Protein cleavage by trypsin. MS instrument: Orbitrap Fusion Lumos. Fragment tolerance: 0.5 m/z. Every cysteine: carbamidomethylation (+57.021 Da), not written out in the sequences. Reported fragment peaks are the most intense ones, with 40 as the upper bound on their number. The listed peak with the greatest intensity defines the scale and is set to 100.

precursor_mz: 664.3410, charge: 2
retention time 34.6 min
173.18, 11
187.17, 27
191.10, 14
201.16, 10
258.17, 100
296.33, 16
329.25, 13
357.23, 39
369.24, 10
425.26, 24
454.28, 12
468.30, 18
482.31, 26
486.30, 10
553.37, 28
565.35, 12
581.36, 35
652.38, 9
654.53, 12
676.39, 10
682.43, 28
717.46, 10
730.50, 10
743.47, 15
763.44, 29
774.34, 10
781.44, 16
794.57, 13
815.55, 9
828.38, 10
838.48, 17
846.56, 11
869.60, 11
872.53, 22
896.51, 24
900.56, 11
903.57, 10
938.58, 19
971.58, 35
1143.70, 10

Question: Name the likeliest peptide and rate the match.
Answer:
1) DAAVPVVEGVTVDG | 99%

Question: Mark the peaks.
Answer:
mz,ion
173.18,y(2)-18
187.17,b(2)
191.10,y(2)
258.17,b(3)
329.25,a(4)
357.23,b(4)
454.28,b(5)
553.37,b(6)
652.38,b(7)
676.39,y(7)
763.44,b(8)-18
781.44,b(8)
838.48,b(9)
971.58,y(10)